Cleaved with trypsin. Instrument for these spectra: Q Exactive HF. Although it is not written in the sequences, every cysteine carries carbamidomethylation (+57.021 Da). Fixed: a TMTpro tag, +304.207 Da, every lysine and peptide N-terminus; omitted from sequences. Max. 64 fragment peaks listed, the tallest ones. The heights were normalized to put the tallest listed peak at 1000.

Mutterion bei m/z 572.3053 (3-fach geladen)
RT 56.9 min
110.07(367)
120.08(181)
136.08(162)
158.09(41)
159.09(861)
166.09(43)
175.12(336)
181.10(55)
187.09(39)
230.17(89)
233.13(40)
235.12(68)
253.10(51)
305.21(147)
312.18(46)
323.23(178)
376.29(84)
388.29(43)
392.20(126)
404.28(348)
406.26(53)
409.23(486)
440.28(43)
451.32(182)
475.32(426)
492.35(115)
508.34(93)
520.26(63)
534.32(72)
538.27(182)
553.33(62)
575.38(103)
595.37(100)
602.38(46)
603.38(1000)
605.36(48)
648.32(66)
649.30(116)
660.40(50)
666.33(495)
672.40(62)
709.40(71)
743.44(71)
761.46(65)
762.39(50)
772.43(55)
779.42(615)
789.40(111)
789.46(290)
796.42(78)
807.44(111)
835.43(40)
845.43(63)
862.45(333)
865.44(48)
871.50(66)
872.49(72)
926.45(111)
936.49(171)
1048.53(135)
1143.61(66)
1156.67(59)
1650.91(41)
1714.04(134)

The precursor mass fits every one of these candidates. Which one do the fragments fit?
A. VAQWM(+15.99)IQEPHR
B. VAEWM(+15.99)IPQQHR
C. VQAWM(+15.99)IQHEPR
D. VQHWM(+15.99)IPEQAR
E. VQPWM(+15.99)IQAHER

Answer: A
Compare the matched b and y ions: 12 for A, 4 for B, 9 for C, 2 for D and 2 for E.

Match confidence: very strong, 99%
Peak annotations: immonium H at 110.07 | y1-NH3 at 158.09 | immonium W at 159.09 | y1 at 175.12 | int(PH) at 235.12 | tag ion at 305.21 | y2 at 312.18 | a1 at 376.29 | y3-NH3 at 392.20 | b1 at 404.28 | y3 at 409.23 | b2 at 475.32 | y4-H2O at 520.26 | y4 at 538.27 | a3 at 575.38 | b3 at 603.38 | y5-H2O at 648.32 | y5-NH3 at 649.30 | y5 at 666.33 | a4 at 761.46 | y6-NH3 at 762.39 | b4-NH3 at 772.43 | y6 at 779.42 | b4 at 789.46 | y7-CH4SO at 862.45 | b5-CH4SO at 872.49 | y7 at 926.45 | b5 at 936.49 | y8-CH4SO at 1048.53